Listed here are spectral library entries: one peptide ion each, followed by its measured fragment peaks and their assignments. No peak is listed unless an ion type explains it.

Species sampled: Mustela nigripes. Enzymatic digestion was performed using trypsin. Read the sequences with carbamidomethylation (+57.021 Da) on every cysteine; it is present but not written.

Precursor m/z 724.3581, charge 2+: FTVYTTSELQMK
[
173.129 (197) internal-TV-CO
201.124 (118) internal-TV
221.129 (521) a2
231.113 (1000) b2-H2O
235.144 (205) internal-VY-CO
237.122 (49) internal-YT-CO
242.151 (71) internal-LQ
249.124 (426) b2
263.139 (108) internal-VY
265.118 (58) internal-YT
278.153 (130) y2
318.130 (54) internal-TSE
330.181 (518) b3-H2O
346.175 (40) internal-TVY-H2O
348.196 (48) b3
364.188 (71) internal-TVY
371.190 (38) internal-ELQ
388.200 (113) y3-H2O
389.186 (173) y3-NH3
406.212 (164) y3
419.176 (43) internal-TTSE
458.226 (45) internal-SELQ
519.298 (264) y4
541.761 (46) y9-H2O++
642.312 (41) y11-NH3++
648.334 (105) y5
735.369 (292) y6
836.418 (447) y7
919.456 (76) y8-H2O
937.466 (760) y8
1082.523 (108) y9-H2O
1100.528 (836) y9
1181.592 (40) y10-H2O
1199.595 (337) y10
1300.657 (47) y11
]
Match probability: 0.99

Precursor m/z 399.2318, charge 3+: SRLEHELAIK
[
185.129 (46) internal-LA
215.140 (48) internal-LE-CO
227.116 (92) b2-NH3
243.135 (63) internal-LE
260.197 (94) y2
312.167 (391) b5++
314.171 (60) internal-ELA
331.236 (71) y3
355.713 (44) y6++
357.227 (57) b3
367.684 (51) b6-H2O++
376.689 (1000) b6++
424.226 (54) b7-H2O++
433.231 (413) b7++
444.320 (67) y4
451.234 (35) internal-HELA
458.274 (124) a4
459.745 (39) b8-H2O++
468.750 (192) b8++
486.267 (388) b4
573.364 (79) y5
623.327 (301) b5
752.372 (202) b6
865.455 (38) b7
908.497 (66) a8
936.493 (122) b8
]
Match probability: 0.99

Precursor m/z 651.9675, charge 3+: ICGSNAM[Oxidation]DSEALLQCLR
[
175.120 (554) y1
246.128 (316) a2
448.238 (365) y3
576.297 (959) y4
603.256 (297) b6
689.382 (1000) y5
802.455 (658) y6
873.492 (537) y7
985.511 (249) y8-NH3
1002.546 (402) y8
]
Match probability: 0.99

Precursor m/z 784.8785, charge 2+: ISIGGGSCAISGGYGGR
[
173.129 (272) a2
175.120 (84) y1
183.114 (75) b2-H2O
201.124 (321) b2
258.145 (71) internal-SIG
259.103 (62) internal-GGGS
289.162 (93) y3
296.196 (43) b3-H2O
509.248 (70) y5
566.272 (287) y6
636.274 (54) y7-NH3
653.299 (836) y7
766.382 (388) y8
837.418 (353) y9
997.455 (304) y10
1084.486 (127) y11
1141.506 (220) y12
1198.524 (358) y13
1237.527 (64) y14-H2O
1255.548 (1000) y14
1368.646 (143) y15
]
Match probability: 0.99

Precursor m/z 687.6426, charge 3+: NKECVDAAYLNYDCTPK
[
187.071 (93) internal-DA
226.156 (96) y2-H2O
228.135 (141) internal-LN
244.166 (616) y2
278.115 (121) internal-NY
345.214 (131) y3
373.661 (112) b6++
409.178 (120) b7++
505.247 (337) y4
620.274 (354) y5
631.287 (139) b5
746.317 (213) b6
783.333 (553) y6
817.346 (324) b7
860.397 (110) a8
880.356 (204) y7-NH3
888.389 (855) b8
897.376 (1000) y7
993.434 (133) y8-NH3
1010.471 (335) y8
1051.443 (368) b9
]
Match probability: 0.99